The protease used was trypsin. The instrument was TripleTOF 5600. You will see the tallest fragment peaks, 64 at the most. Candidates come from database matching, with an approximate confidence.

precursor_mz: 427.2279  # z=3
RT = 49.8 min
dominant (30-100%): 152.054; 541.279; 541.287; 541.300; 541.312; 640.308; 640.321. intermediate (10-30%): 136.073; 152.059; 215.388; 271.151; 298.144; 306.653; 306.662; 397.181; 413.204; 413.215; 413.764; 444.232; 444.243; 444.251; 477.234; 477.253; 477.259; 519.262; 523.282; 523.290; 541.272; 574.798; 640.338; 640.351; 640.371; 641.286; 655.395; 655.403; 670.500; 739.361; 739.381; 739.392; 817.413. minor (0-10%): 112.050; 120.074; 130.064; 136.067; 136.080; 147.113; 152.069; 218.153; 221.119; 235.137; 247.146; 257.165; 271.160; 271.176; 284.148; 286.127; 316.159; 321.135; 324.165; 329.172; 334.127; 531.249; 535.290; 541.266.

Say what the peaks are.
541.300 y5, 640.308 b6, 271.151 y5(2+), 444.243 y4, 640.338 p(2+), 640.371 y6, 298.144 internal PEA, 477.253 b5, 523.290 y5-H2O, 739.381 b7, 147.113 y1, 218.153 y2

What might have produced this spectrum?
SKGGFYVPPEAK
Assignment confidence: very high
Other candidates: none

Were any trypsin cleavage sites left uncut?
1: after K2.

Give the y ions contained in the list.
y1, y2, y4, y5 and y6.

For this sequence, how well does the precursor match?
The m/z should be 427.2276 in theory, so the error is +0.8 ppm.